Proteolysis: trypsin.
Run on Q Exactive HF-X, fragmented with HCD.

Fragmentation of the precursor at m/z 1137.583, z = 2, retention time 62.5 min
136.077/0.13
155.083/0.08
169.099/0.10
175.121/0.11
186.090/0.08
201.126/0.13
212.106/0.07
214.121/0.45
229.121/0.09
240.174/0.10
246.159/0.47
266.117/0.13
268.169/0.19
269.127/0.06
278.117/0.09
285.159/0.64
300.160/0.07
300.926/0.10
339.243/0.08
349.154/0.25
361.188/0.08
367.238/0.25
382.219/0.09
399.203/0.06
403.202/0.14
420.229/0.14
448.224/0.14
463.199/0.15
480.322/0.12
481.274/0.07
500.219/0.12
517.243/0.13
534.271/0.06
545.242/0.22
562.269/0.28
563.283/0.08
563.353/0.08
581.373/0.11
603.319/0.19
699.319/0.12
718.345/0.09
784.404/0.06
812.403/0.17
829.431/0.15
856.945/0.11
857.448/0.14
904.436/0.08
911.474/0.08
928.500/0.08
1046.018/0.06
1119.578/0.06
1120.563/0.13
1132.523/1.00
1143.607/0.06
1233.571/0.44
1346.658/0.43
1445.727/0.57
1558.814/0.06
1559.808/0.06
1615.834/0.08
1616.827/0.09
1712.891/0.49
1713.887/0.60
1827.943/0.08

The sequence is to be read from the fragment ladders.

Precursor at m/z 1137.583 and 2+, hence neutral mass 2273.151 Da.

Starting from water plus a proton (19.018), the y series reads from the C-terminus:
y1 175.121: +156.103 = R
y2 246.159: +71.038 = A
y3 361.188: +115.029 = D
y5 603.319: +242.131 = a gap (could be E + L/I, or K + N, in either order)
y6 718.345: +115.026 = D
y(n) 1132.523: +414.178 = unidentified residues
y(n) 1233.571: +101.048 = T
y(n) 1346.658: +113.087 = L/I
y(n) 1445.727: +99.069 = V
y(n) 1558.814: +113.087 = L/I
y(n) 1615.834: +57.020 = G
y(n) 1712.891: +97.057 = P
Subtract the last y ion from the whole peptide (MH+): 561.27 = unidentified residues

From a start of one proton (1.007), the b ions read from the N-terminal end:
b2 214.121: +213.114 = a gap (could be G + R, or N + V, in either order)
b3 285.159: +71.038 = A
b4 448.224: +163.065 = Y
b5 562.269: +114.045 = N
b(n) 829.431: +267.162 = unidentified residues
b(n) 928.500: +99.069 = V

From these steps alone: (213.114 Da)AYNPGLVLT(414.178 Da)D(242.131 Da)DAR. Any L could be I.

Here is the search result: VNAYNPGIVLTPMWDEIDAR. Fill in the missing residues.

213.114: VN, 213.111 by calculation
414.178: PMW, 414.173 by calculation
242.131: EI, 242.127 by calculation
The whole peptide comes to 2273.115 Da, against 2273.151 measured.

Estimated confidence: 0.99
Assigned peaks: 136.077: imm. Y, 155.083: int(PG), 175.121: y1, 186.090: int(NA), 201.126: int(ID-CO), 212.106: int(NP), 214.121: b2, 229.121: int(ID), 246.159: y2, 268.169: int(PGI), 269.127: int(NPG), 278.117: int(YN), 285.159: b3, 300.160: int(IDA), 349.154: int(NAY), 361.188: y3, 367.238: int(PGIV), 420.229: a4, 448.224: b4, 463.199: int(NAYN), 480.322: int(PGIVL), 534.271: a5, 545.242: b5-NH3, 562.269: b5, 581.373: int(PGIVLT), 603.319: y5, 699.319: b7-NH3, 718.345: y6, 812.403: b8-NH3, 829.431: b8, 856.945: y15(2+), 857.448: y15(2+) 13C, 911.474: b9-NH3, 928.500: b9, 1132.523: y9, 1233.571: y10, 1346.658: y11, 1445.727: y12, 1558.814: y13, 1559.808: y13 13C, 1615.834: y14, 1616.827: y14 13C, 1712.891: y15, 1713.887: y15 13C